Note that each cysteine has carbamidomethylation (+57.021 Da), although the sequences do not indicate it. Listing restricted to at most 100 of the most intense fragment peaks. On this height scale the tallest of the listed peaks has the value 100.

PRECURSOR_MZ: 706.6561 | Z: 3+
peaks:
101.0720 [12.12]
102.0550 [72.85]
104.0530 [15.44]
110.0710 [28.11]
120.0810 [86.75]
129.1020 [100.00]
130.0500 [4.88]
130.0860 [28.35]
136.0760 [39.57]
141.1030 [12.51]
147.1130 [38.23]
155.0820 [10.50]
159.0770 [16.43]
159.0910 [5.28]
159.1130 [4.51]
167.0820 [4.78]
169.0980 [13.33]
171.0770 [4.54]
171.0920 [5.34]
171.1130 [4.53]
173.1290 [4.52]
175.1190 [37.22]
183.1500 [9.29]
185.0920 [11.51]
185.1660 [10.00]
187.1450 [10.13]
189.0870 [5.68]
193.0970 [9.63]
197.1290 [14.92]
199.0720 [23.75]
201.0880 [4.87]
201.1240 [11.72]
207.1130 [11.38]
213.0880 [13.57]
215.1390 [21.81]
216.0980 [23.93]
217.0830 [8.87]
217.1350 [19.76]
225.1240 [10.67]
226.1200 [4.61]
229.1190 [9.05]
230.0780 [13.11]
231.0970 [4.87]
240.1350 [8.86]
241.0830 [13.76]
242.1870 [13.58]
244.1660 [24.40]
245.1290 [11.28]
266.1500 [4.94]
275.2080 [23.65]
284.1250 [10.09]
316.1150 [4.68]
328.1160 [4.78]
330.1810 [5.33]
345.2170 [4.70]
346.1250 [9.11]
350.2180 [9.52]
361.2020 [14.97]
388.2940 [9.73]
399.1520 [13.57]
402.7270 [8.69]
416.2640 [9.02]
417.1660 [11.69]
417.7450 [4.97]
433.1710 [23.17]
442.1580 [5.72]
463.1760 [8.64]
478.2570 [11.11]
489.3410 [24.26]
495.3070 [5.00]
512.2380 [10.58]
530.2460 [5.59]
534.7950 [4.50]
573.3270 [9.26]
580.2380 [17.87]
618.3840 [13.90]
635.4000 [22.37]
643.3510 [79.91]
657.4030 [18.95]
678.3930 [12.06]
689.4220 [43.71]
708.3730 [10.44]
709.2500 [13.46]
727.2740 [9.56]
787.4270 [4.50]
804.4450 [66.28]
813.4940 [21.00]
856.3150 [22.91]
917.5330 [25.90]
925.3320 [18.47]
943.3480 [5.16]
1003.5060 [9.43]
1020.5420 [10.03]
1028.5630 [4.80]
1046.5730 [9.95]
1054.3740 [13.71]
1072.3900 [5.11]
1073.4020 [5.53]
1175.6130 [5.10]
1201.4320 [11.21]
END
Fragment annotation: 102.0550 immonium E | 104.0530 immonium M | 120.0810 immonium F | 129.1020 y1-H2O+ | 130.0860 y1-NH3+ | 136.0760 immonium Y | 147.1130 y1+ | 217.1350 a2+ | 245.1290 b2+ | 275.2080 y2+ | 316.1150 internal-DAE | 328.1160 internal-ESE-H2O | 345.2170 y6++ | 346.1250 internal-ESE | 388.2940 y3+ | 402.7270 y7++ | 433.1710 internal-PGYD | 489.3410 y4+ | 580.2380 b5+ | 618.3840 y5+ | 689.4220 y6+ | 709.2500 internal-PGYDM[Oxidation]E | 727.2740 b6+ | 787.4270 y7-NH3+ | 804.4450 y7+ | 856.3150 b7+ | 917.5330 y8+ | 925.3320 b8-H2O+ | 943.3480 b8+ | 1028.5630 y9-H2O+ | 1046.5730 y9+ | 1054.3740 b9-H2O+ | 1072.3900 b9+ | 1073.4020 b9+ isotope | 1175.6130 y10+ | 1201.4320 b10+
Match: FPGYDM[Oxidation]ESEELDAETLKK [very strong]
Matched intensity: 51%
Backbone bonds with an ion: 14 of 17
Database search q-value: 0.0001
Protein match: Large ribosomal subunit protein uL18 (rpl-5, O59953)
Location: 183-200
Species: Neurospora crassa
Observed mass: 2116.946 Da
Residues the ladder does not order: F1-P2, G3-D5

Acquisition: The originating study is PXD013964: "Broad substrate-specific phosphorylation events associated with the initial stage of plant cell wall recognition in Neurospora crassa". Material from Neurospora crassa was analysed. The sample: strain: FGSC 2489; genotype: wild type; medium: Vogel's salts, pre-grown on 2% sucrose; treatment: glucomannodextrins; dose: 2 mM; time: 2 minute. The protease here was trypsin. Recorded on Q Exactive.